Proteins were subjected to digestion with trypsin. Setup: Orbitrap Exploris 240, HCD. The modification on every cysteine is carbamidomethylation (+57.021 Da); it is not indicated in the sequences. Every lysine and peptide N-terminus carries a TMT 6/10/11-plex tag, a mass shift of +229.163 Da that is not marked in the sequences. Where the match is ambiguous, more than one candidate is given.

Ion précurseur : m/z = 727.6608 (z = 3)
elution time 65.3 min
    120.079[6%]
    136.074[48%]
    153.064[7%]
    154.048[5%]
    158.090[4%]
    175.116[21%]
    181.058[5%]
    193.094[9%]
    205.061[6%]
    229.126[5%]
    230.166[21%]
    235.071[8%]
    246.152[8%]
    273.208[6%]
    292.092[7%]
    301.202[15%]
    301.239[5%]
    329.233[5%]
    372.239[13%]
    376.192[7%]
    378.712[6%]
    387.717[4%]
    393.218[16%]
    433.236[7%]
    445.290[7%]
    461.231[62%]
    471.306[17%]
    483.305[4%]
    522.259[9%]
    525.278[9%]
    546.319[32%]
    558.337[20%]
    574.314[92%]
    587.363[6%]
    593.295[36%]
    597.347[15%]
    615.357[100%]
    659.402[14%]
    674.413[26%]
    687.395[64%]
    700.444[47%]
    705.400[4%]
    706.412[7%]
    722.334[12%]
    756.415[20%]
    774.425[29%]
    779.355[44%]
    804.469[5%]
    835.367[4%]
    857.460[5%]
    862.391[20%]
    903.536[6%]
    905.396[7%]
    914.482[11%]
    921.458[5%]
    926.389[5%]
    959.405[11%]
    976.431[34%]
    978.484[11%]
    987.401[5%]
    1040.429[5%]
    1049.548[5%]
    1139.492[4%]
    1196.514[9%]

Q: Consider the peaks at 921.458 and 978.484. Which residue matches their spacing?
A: Peak-to-peak difference 57.026; matches glycine (G), residue mass 57.021.

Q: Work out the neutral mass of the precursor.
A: The m/z less the proton mass (1.00728), all multiplied by 3, is 2179.961 Da.

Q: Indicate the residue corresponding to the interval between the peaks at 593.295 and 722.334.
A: The residue mass of glutamate (E) is 129.043, which matches the gap of 129.039.

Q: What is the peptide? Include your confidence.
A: ACLISM[+15.9949]GYNM[+15.9949]GEAEFAR (0.99)

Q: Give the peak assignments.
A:
175.116	y1
246.152	y2
393.218	y3
522.259	y4
593.295	y5
722.334	y6
779.355	y7
926.389	y8
1040.429	y9
301.202	b1
461.231	b2
574.314	b3
687.395	b4
774.425	b5
921.458	b6
978.484	b7
158.090	y1-NH3
229.126	y2-NH3
376.192	y3-NH3
862.391	y8-CH4SO
976.431	y9-CH4SO
1139.492	y10-CH4SO
1196.514	y11-CH4SO
756.415	b5-H2O
857.460	b6-CH4SO
914.482	b7-CH4SO
273.208	a1
433.236	a2
546.319	a3
659.402	a4
205.061	internal M[+15.9949]G
235.071	internal SM[+15.9949]
292.092	internal SM[+15.9949]G
120.079	imm(F)
136.074	imm(Y)
230.166	intact tag

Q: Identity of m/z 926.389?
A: The peak at m/z 926.389 is assigned to y8, which represents the last 8 residues (MGEAEFAR), charge 1+.